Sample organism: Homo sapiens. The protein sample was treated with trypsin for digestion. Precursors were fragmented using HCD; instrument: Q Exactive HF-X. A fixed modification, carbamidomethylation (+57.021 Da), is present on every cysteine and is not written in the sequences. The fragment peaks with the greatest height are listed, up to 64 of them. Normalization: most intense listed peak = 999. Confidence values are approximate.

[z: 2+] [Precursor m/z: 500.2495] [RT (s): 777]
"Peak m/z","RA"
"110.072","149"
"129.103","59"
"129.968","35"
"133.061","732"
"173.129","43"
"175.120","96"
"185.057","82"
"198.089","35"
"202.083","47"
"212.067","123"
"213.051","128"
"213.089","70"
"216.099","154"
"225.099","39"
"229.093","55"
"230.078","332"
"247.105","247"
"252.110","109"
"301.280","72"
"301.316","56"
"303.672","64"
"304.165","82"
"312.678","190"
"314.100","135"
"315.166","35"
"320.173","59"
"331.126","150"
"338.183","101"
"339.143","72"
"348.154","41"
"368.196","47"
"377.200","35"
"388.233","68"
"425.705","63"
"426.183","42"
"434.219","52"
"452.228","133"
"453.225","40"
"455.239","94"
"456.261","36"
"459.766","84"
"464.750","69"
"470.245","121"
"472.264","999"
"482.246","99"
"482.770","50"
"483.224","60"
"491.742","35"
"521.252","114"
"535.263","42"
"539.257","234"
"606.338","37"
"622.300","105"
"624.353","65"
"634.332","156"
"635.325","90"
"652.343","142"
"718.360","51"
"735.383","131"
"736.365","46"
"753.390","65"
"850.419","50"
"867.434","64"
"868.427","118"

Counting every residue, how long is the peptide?
It contains 9 residues.

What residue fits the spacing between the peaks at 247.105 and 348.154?
The gap equals 101.049 and corresponds to threonine (T), which has a residue mass of 101.048.

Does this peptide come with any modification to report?
No, there is none to report.

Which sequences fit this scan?
LSHNSLTNN
P(correct): 0.99
Competing matches: n/a

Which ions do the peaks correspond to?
{"y1": 133.061, "y2": 247.105, "y3": 348.154, "b3": 338.183, "b4": 452.228, "b5": 539.257, "b6": 652.343, "b7": 753.390, "b7^2+": 377.200, "b8": 867.434, "b8^2+": 434.219, "y2-H2O": 229.093, "y2-NH3": 230.078, "y3-NH3": 331.126, "b3-H2O": 320.173, "b5-H2O": 521.252, "b6-H2O": 634.332, "b6-NH3": 635.325, "b7-H2O": 735.383, "b7-NH3": 736.365, "b7-H2O^2+": 368.196, "b8-NH3": 850.419, "b8-NH3^2+": 425.705, "a2": 173.129, "prec-NH3^2+": 491.742, "int(TN-H2O)": 198.089, "int(NS)": 202.083, "int(TN)": 216.099, "int(SH)": 225.099, "int(HN)": 252.110, "int(NSL)": 315.166, "int(SHN)": 339.143, "imm. H": 110.072}

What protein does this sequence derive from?
Fibromodulin (FMOD, Q06828), residues 275 to 283.

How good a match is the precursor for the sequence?
Calculation gives m/z 500.2463, hence an error of +6.3 ppm.

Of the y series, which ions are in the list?
y1, y2 and y3.